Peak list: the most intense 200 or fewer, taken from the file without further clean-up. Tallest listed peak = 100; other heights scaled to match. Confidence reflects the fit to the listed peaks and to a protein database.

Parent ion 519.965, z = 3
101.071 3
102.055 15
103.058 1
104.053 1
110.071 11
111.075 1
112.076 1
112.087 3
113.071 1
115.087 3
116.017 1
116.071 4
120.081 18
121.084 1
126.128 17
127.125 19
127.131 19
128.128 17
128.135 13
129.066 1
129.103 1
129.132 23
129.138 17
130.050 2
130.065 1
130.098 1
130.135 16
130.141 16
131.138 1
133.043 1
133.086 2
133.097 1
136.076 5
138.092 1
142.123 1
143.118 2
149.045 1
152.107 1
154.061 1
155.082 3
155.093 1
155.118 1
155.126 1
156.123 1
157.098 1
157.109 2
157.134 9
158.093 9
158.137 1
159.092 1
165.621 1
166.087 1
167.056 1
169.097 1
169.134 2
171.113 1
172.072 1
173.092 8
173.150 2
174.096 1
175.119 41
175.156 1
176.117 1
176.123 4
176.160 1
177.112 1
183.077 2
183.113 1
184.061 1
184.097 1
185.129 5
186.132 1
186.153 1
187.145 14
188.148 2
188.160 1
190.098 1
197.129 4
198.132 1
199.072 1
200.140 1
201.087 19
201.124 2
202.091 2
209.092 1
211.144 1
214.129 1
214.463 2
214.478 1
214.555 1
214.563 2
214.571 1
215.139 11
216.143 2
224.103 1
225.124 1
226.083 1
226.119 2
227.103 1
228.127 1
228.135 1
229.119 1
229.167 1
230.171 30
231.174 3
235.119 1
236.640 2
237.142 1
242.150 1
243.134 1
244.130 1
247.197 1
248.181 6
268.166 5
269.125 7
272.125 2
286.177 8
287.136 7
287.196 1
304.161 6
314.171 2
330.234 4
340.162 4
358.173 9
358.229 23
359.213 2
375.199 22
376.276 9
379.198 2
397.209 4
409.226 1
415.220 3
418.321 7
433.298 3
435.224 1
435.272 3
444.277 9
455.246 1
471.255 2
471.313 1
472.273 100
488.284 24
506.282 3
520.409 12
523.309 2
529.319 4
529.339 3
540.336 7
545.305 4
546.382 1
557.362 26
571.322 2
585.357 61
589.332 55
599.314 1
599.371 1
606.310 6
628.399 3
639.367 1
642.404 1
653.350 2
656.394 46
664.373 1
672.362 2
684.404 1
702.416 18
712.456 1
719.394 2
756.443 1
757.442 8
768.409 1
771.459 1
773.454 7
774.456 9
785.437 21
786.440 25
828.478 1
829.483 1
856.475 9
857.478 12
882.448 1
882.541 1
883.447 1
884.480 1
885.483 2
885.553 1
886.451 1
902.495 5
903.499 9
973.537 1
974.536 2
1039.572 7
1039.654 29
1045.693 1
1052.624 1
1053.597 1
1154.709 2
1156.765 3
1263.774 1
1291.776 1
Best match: [+229.1629]-QNLAEAITLAER (confidence 0.99)
Modifications: a TMT 6/10/11-plex tag on the N-terminus | Molecular formula: C64[13C]4H117N18[15N]O22 | Explained intensity: 72% | Backbone bonds with an ion: 11 of 11 | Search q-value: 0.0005
Assignments:
101.071 imm Q
102.055 imm E
103.058 imm E 13C
112.087 imm R-NH3
126.128 reporter
127.125 reporter
127.131 reporter
128.128 reporter
128.135 reporter
129.132 reporter
129.138 reporter
130.135 reporter
130.141 reporter
131.138 reporter
157.109 y1-H2O
157.134 int. LA-CO
158.093 y1-NH3
158.137 int. LA-CO 13C
173.092 int. AE-CO
174.096 int. AE-CO 13C
175.119 y1
176.123 y1 13C
183.077 int. AE-H2O
185.129 int. LA
186.132 int. LA 13C
187.145 int. IT-CO
188.148 int. IT-CO 13C
197.129 int. IT-H2O
198.132 int. IT-H2O 13C
200.140 int. NL-CO
201.087 int. AE
202.091 int. AE 13C
215.139 int. IT
216.143 int. IT 13C
228.135 int. NL
230.171 intact tag
231.174 intact tag 13C
268.166 int. AIT-H2O
272.125 int. AEA
286.177 int. AIT
287.136 y2-NH3
304.161 y2
314.171 int. LAE
330.234 a1
358.173 y3-NH3
358.229 b1
375.199 y3
415.220 int. EAIT
444.277 a2
455.246 b2-NH3
471.255 y4-NH3
472.273 b2
488.284 y4
557.362 a3
571.322 y5-H2O
585.357 b3
589.332 y5
628.399 a4
639.367 b4-NH3
656.394 b4
684.404 y6-H2O
702.416 y6
757.442 a5
768.409 b5-NH3
773.454 y7
785.437 b5
828.478 a6
856.475 b6
884.480 y8-H2O
902.495 y8
973.537 y9

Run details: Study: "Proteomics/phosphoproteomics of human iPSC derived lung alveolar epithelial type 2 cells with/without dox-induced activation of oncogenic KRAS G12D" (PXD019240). Organism(s): Homo sapiens. The sample: strain: iPSC line with NKX2-1 GFP and SFTPC tdTomato reporters; material: iPSC-derived alveolar epithelial type 2 cells; genotype: doxycycline-inducible KRAS G12D in AAVS1; extract: whole proteome; tmt mix: doxycycline vs vehicle. Cleaved with trypsin. Run on Q Exactive HF-X. Charge deconvolution was applied to those fragments whose charge was readable.